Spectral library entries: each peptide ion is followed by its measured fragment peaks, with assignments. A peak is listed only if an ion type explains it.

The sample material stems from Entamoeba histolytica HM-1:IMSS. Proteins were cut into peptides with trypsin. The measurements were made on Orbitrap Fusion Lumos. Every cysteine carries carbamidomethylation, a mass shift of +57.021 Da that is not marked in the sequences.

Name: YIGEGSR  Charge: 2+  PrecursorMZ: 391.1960
* 84.044, int 5 "E-H2O immonium"
* 86.096, int 43 "L/I immonium"
* 102.055, int 4 "E immonium"
* 112.087, int 2 "R-NH3 immonium"
* 136.076, int 86 "Y immonium"
* 158.092, int 4 "y1-NH3"
* 175.119, int 12 "y1"
* 187.071, int 2 "GE internal"
* 245.124, int 2 "y2-NH3"
* 249.160, int 55 "a2"
* 262.151, int 1 "y2"
* 277.155, int 4 "b2"
* 302.146, int 4 "y3-NH3"
* 319.172, int 12 "y3"
* 448.215, int 3 "y4"
* 487.225, int 3 "y5-H2O"
* 488.210, int 4 "y5-NH3"
* 505.236, int 100 "y5"
* 618.320, int 19 "y6"
Confidence in the match: high, 99%